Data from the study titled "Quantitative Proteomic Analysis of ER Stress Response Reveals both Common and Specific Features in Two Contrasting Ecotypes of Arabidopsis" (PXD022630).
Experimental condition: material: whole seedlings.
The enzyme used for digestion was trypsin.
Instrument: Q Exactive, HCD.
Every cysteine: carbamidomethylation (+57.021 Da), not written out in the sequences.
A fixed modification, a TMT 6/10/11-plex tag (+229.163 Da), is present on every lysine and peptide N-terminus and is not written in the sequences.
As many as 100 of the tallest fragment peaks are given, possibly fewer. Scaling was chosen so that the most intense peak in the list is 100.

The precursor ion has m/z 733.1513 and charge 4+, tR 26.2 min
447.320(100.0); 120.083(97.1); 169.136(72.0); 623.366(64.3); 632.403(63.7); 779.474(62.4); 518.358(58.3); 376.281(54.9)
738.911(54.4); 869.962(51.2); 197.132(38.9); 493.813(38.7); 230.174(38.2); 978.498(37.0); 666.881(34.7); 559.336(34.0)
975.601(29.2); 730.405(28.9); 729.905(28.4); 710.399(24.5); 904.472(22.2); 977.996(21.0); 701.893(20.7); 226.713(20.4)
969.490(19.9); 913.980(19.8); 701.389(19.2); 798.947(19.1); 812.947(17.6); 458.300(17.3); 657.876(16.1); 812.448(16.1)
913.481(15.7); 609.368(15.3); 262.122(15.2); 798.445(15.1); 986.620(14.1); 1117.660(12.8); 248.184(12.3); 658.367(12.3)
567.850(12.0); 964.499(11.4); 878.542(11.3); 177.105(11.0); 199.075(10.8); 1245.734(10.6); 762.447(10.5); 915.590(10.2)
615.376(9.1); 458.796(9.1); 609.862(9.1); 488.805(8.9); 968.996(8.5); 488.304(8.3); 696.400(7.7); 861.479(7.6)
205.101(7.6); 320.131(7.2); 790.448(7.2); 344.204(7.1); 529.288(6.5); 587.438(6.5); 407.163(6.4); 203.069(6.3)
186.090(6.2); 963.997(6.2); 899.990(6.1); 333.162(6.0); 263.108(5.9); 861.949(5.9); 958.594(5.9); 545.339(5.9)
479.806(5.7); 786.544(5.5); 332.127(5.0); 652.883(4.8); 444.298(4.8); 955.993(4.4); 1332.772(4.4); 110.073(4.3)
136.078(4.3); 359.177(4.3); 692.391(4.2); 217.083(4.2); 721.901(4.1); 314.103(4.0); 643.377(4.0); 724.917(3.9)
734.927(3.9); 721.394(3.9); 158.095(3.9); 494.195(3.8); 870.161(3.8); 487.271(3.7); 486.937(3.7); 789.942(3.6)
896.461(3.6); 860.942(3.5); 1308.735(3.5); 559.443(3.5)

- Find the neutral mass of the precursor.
  2928.576 Da, i.e. (m/z − 1.00728) × 4.

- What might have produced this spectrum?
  {"KAQEAMQSSGFDSEPVFNAAK": 0.99}

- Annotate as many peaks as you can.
  376.281 is y1; 447.320 is y2; 518.358 is y3; 632.403 is y4; 779.474 is y5; 878.542 is y6; 975.601 is y7; 488.304 is y7++; 587.438 is b1; 786.544 is b3; 915.590 is b4; 458.300 is b4++; 986.620 is b5; 493.813 is b5++; 1117.660 is b6; 559.336 is b6++; 1245.734 is b7; 623.366 is b7++; 1332.772 is b8; 666.881 is b8++; 710.399 is b9++; 738.911 is b10++; 812.448 is b11++; 869.962 is b12++; 913.481 is b13++; 977.996 is b14++; 615.376 is y4-NH3; 762.447 is y5-NH3; 657.876 is b8-H2O++; 658.367 is b8-NH3++; 701.389 is b9-H2O++; 701.893 is b9-NH3++; 729.905 is b10-H2O++; 730.405 is b10-NH3++; 904.472 is b13-H2O++; 968.996 is b14-H2O++; 969.490 is b14-NH3++; 559.443 is a1; 158.095 is internal NA-CO; 169.136 is internal PV-CO; 177.105 is internal GF-CO; 186.090 is internal NA; 197.132 is internal PV; 199.075 is internal SE-H2O; 203.069 is internal DS; 205.101 is internal GF; 217.083 is internal SE; 262.122 is internal FN; 263.108 is internal FD; 320.131 is internal GFD; 332.127 is internal EAM; 333.162 is internal FNA; 344.204 is internal PVF; 407.163 is internal SGFD; 529.288 is internal PVFNA; 120.083 is imm F; 230.174 is whole tag; 458.796 is b4++ iso1; 488.805 is y7++ iso1; 812.947 is b11++ iso1; 913.980 is b13++ iso1; 978.498 is b14++ iso1